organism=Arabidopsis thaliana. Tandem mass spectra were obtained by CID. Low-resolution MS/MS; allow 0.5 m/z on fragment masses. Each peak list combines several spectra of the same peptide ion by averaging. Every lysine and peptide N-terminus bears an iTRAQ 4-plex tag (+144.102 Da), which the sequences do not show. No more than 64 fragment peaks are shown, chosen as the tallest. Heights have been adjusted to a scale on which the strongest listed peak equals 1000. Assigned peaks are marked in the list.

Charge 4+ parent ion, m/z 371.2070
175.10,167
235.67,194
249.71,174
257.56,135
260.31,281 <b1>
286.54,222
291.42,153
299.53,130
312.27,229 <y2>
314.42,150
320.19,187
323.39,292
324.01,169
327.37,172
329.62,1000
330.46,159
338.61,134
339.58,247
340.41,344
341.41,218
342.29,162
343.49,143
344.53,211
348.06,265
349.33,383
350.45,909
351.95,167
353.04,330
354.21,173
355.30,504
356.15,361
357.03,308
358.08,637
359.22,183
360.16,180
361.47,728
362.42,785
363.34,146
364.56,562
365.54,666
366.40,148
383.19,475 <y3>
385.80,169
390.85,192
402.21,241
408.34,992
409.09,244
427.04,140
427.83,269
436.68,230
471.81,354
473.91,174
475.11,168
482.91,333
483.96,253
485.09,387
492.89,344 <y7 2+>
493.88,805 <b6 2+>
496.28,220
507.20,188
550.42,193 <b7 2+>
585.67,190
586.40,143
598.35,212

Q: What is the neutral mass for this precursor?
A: It comes to 1480.799 Da, via (m/z − 1.00728) × 4.

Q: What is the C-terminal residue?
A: Arginine [R].

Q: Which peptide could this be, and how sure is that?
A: DTHKSEIAHR (high, 99%)